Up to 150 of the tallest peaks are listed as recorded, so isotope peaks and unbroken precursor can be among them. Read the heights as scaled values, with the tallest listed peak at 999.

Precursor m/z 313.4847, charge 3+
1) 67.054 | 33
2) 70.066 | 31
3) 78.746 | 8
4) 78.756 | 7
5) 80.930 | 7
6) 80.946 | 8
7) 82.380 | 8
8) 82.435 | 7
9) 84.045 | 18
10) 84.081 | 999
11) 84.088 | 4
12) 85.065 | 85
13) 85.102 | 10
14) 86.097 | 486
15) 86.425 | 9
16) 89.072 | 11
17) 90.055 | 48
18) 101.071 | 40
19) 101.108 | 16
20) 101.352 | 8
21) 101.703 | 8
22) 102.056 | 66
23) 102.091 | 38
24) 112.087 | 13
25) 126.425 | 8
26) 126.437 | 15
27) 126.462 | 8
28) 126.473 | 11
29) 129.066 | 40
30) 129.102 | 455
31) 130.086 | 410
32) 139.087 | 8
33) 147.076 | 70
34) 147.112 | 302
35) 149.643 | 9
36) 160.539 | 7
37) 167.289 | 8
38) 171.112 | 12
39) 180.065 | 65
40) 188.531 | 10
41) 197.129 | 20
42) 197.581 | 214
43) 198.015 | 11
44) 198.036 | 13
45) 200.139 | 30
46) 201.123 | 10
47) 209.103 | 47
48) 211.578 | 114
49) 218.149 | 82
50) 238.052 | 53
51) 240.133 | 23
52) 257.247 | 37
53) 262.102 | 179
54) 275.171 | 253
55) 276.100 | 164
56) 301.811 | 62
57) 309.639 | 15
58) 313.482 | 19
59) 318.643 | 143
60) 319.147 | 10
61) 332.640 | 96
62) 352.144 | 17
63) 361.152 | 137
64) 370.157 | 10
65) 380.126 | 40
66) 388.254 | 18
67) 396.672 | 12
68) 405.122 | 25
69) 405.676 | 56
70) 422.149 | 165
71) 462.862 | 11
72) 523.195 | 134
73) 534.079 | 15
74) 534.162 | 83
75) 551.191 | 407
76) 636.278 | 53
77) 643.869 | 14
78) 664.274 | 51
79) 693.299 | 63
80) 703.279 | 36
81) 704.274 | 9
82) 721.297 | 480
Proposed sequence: NC[Trioxidation]RELGAK
P(correct): 0.85
PTMs: trioxidation on C2
Calculated mass: 937.4287 Da
Error: +3.8 ppm
Matched intensity: 78%
Cleavages seen: 5 of 7
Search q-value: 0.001
Organism: Sordaria macrospora
Interpreted peaks: 147.112: y1; 218.149: y2; 275.171: y3; 388.254: y4; 422.149: b3; 211.578: b3++; 551.191: b4; 276.100: b4++; 664.274: b5; 332.640: b5++; 721.297: b6; 361.152: b6++; 396.672: b7++; 129.102: y1-H2O; 130.086: y1-NH3; 200.139: y2-H2O; 201.123: y2-NH3; 405.122: b3-NH3; 534.162: b4-NH3; 703.279: b6-H2O; 704.274: b6-NH3; 352.144: b6-H2O++; 238.052: a2; 523.195: a4; 636.278: a5; 693.299: a6; 313.482: precursor+++; 101.071: internal-GA-CO; 129.066: internal-GA; 84.045: imm E-H2O; 84.081: imm K-NH3; 86.097: imm L/I; 101.108: imm K; 102.056: imm E; 112.087: imm R-NH3

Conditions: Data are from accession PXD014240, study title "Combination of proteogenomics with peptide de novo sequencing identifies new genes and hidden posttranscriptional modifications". Origin (species): Sordaria macrospora. Experimental condition: strain: R19027 (wild type); genotype: wild type; genome: PRJNA391581; material: mycelium; time: 7 days; medium: BMM liquid medium; method: trypsin digestion, pH 8. The peptides result from digestion with trypsin.